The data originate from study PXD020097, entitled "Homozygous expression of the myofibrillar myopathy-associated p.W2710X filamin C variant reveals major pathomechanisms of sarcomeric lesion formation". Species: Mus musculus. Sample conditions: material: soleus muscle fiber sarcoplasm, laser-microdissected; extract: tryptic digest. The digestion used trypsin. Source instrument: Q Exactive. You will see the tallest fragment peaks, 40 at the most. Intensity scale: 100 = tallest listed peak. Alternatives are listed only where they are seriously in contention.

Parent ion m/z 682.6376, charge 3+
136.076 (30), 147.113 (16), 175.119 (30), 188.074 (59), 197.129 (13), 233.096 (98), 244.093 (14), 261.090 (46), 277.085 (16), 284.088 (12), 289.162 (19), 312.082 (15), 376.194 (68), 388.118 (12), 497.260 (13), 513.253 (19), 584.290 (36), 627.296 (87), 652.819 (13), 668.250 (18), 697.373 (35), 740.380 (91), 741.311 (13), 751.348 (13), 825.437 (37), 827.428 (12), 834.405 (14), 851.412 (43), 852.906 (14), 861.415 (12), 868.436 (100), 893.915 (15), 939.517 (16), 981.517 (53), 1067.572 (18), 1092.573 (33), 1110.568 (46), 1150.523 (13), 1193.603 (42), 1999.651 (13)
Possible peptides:
1. M[Oxidation]EGDLNEMEIQLNHSNR, probability 0.60
2. MEGDLNEM[Oxidation]EIQLNHSNR, probability 0.35
Peaks accounted for (top candidate):
m/z 175.119: y1
m/z 289.162: y2
m/z 376.194: y3
m/z 513.253: y4
m/z 627.296: y5
m/z 740.380: y6
m/z 868.436: y7
m/z 981.517: y8
m/z 1110.568: y9
m/z 277.085: b2
m/z 851.412: y7-NH3
m/z 233.096: internal-EM-CO
m/z 244.093: internal-NE
m/z 261.090: internal-EM